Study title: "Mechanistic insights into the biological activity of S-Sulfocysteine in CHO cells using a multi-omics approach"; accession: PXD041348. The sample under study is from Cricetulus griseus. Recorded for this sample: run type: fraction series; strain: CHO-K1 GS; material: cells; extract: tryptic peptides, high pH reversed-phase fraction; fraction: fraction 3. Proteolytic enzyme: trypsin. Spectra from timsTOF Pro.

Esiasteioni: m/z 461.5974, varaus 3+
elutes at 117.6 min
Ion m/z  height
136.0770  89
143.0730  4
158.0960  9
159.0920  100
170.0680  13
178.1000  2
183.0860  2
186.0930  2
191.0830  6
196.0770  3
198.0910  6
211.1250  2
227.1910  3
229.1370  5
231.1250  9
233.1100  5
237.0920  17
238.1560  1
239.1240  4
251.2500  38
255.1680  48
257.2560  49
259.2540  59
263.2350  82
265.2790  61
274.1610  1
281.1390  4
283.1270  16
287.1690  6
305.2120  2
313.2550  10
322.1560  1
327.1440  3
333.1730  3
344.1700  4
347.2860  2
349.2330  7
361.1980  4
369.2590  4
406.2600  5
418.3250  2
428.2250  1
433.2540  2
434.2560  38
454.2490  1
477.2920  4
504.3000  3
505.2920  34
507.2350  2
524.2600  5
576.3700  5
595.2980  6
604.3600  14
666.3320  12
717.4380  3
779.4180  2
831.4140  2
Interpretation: (+304.21)-EAVLAAYWR
Confidence: confident, 99%
Monoisotopic mass: 1381.7679 Da; Mass error: +1.8 ppm; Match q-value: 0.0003; Observed mass: 1381.770 Da; Stretches of unproven order: W8-R9
Fragment ions: 136.0770 -> Imm-Y | 159.0920 -> Imm-W | 305.2120 -> tag ion | 344.1700 -> y2-NH3+ | 361.1980 -> y2+ | 406.2600 -> a1+ | 434.2560 -> b1+ | 505.2920 -> b2+ | 507.2350 -> y3-NH3+ | 524.2600 -> y3+ | 576.3700 -> a3+ | 595.2980 -> y4+ | 604.3600 -> b3+ | 666.3320 -> y5+ | 717.4380 -> b4+ | 779.4180 -> y6+